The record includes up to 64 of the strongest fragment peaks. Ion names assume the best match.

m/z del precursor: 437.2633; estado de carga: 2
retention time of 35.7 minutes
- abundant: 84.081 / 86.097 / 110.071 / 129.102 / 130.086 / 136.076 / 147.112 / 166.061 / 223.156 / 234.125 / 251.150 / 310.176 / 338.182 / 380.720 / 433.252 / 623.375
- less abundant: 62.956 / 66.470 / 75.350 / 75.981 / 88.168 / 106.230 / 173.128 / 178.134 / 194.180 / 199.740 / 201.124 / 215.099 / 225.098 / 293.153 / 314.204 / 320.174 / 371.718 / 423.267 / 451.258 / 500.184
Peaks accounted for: imm(K-NH3) 84.081, imm(L/I) 86.097, imm(H) 110.071, y1-H2O 129.102, y1-NH3 130.086, imm(Y) 136.076, y1 147.112, internal SI-CO 173.128, internal SI 201.124, a2 223.156, internal HS 225.098, b2 251.150, y2-NH3 293.153, y2 310.176, b3-H2O 320.174, b3 338.182, y6-H2O++ 371.718, y6++ 380.720, b4-H2O 433.252, y5 623.375
Peptide call: LHSIIYK (0.99)
Molecular formula: C42H68N10O10; Calculated mass: 872.5120 Da; Precursor error: +0.1 ppm; Share of listed intensity explained: 72%; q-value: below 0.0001; Precursor neutral mass: 872.512 Da; Order not shown by the fragments: none

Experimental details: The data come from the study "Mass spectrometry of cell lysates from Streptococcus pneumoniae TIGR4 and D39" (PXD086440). Organisms in this study: Streptococcus pneumoniae TIGR4 and Streptococcus pneumoniae D39. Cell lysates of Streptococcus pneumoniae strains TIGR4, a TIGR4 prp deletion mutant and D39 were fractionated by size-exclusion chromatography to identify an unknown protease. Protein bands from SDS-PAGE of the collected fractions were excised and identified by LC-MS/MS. Experimental condition: strain: D39; genotype: wild type; material: cell lysate; extract: size-exclusion fractions 4-5, >10 kDa, SDS-PAGE band. Digestion: trypsin. What were the spectra measured on? Q Exactive HF.